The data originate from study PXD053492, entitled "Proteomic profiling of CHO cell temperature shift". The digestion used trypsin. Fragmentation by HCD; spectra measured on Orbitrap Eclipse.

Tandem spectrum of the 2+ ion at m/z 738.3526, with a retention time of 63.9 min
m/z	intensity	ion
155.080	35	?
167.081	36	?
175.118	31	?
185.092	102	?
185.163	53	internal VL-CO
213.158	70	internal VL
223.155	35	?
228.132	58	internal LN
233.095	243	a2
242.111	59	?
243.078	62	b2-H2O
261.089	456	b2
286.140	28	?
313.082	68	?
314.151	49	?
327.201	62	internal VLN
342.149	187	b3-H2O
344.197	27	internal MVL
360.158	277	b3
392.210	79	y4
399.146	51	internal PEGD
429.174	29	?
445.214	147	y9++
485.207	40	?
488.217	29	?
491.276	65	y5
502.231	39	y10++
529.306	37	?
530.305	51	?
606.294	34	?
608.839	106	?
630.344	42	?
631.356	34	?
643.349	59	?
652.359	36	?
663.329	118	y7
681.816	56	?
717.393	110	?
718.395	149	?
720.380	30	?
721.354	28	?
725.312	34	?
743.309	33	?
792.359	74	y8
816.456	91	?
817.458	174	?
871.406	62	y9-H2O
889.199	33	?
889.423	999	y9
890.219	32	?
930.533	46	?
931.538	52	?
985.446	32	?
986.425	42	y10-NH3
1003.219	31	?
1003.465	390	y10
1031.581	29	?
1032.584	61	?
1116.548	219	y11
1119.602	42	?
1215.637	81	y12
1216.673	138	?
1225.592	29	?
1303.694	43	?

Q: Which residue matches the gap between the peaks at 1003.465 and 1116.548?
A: The match is leucine or isoleucine (L/I): gap 113.083, residue mass 113.084.

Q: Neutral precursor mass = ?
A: 1474.691 Da, calculated as (m/z − 1.00728) × 2.

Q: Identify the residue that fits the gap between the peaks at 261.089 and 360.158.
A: Gap of 99.069 observed, consistent with residue mass 99.068 for valine (V).

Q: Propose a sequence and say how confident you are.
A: EMVLNPEGDVSSAK
P(correct): 0.99
Close rivals: nothing close

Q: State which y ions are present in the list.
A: y4, y5, y7, y8, y9, y10, y11 and y12.

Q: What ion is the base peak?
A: It is y9 at m/z 889.423: the last 9 residues (PEGDVSSAK), charge 1+.